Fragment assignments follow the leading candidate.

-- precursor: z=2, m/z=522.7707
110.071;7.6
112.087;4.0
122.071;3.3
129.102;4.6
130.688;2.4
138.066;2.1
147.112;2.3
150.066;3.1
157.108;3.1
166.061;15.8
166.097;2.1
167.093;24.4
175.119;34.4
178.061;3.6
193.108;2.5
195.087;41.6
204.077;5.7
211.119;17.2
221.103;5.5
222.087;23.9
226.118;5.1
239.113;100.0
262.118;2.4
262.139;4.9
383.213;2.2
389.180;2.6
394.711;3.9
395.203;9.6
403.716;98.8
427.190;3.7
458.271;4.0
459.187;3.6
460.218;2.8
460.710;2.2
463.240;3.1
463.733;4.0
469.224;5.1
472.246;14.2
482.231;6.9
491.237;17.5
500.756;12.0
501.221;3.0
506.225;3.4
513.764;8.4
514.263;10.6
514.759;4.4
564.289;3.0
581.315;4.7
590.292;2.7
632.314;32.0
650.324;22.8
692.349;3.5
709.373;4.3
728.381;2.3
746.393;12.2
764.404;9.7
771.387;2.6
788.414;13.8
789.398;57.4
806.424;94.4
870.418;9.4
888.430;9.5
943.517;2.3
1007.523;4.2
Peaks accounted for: [(110.071, "imm H"), (112.087, "imm R-NH3"), (157.108, "y1-H2O"), (175.119, "y1"), (211.119, "a2"), (221.103, "b2-H2O"), (226.118, "internal PQ"), (239.113, "b2"), (389.180, "internal PQY"), (394.711, "y6-H2O++"), (395.203, "y6-NH3++"), (403.716, "y6++"), (463.240, "y7-H2O++"), (463.733, "y7-NH3++"), (472.246, "y7++"), (513.764, "parent-H2O++"), (514.263, "parent-H2O++ isotope"), (564.289, "y4-NH3"), (581.315, "y4"), (632.314, "internal PQYSR"), (692.349, "y5-NH3"), (709.373, "y5"), (788.414, "y6-H2O"), (789.398, "y6-NH3"), (806.424, "y6"), (870.418, "b7")]
Candidate: THPQYSRR (secure)
Modified residues: none | Theoretical neutral mass: 1043.5261 Da | Share of listed intensity explained: 66% | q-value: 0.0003 | Organism: Homo sapiens | Order not shown by the fragments: Y5-R7

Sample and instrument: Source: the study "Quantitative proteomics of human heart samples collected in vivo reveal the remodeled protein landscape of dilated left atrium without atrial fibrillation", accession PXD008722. Sample organism: Homo sapiens. Conditions of this sample: material: right atrium biopsy; clinical group: mitral valve regurgitation; fraction: 11. Protein digestion was performed with trypsin. Instrument: Q Exactive; fragmentation: HCD.